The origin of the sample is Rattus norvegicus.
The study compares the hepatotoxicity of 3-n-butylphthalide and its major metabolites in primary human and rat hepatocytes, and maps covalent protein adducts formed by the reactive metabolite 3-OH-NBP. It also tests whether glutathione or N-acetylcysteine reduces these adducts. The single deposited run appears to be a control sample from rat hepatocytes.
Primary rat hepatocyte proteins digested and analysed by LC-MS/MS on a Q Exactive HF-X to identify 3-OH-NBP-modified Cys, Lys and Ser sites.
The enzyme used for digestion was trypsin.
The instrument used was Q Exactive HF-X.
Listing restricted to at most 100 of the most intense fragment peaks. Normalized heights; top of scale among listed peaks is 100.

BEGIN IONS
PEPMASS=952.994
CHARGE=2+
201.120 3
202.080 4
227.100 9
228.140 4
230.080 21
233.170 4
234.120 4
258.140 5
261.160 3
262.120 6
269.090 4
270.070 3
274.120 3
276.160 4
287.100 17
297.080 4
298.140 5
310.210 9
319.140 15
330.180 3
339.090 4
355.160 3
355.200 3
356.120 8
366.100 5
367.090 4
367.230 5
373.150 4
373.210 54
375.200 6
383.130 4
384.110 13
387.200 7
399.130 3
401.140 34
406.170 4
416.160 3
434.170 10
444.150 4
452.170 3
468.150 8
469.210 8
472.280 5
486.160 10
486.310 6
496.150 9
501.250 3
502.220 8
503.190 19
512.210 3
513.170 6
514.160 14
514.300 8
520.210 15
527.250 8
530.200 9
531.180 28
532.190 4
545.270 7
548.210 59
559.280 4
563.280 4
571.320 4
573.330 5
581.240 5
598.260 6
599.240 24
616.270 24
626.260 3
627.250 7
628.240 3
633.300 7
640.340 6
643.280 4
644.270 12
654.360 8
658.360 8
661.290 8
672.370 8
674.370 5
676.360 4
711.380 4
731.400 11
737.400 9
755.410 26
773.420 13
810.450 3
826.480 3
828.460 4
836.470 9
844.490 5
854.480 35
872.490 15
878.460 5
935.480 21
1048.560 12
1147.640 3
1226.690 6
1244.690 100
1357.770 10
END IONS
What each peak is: y2+ +EK (276.160), y3+ +P (373.210), y4+ +V (472.280), y5+ +T (573.330), y6+ +T (674.370), y7+ +G (731.400), y8+ +F (878.460), y9+ +G (935.480), y10+ +L (1048.560), y11+ +V (1147.640), y12+ +P (1244.690), y13+ +I (1357.770), b2+ +ND (230.080), b3+ +G (287.100), b4+ +N (401.140), b5+ +F (548.210), b6+ +I (661.290), y2-H2O+ (258.140), y3-H2O+ (355.200), y12-H2O+ (1226.690), b3-H2O+ (269.090), b3-NH3+ (270.070), b4-H2O+ (383.130), b4-NH3+ (384.110), b5-H2O+ (530.200), b5-NH3+ (531.180), b6-H2O+ (643.280), b6-NH3+ (644.270), a2+ (202.080), a4+ (373.150), a6+ (633.300), FI internal (261.160), NF internal (262.120), GNF internal (319.140), NFI internal (375.200), DGNF internal (434.170), PVLGF internal (514.300)
Potential peptides:
1) NDGNFIPVLGFGTTVPEK	almost certain, 99%
Modified residues: none
Chemical formula: C87H133N21O27
Cleavages seen: 15 of 17
Taxon: Rattus norvegicus
Neutral mass: 1903.973 Da
Peptide ends: one end was not made by the enzyme
Order not fixed by the main ion series: N1-D2, E17-K18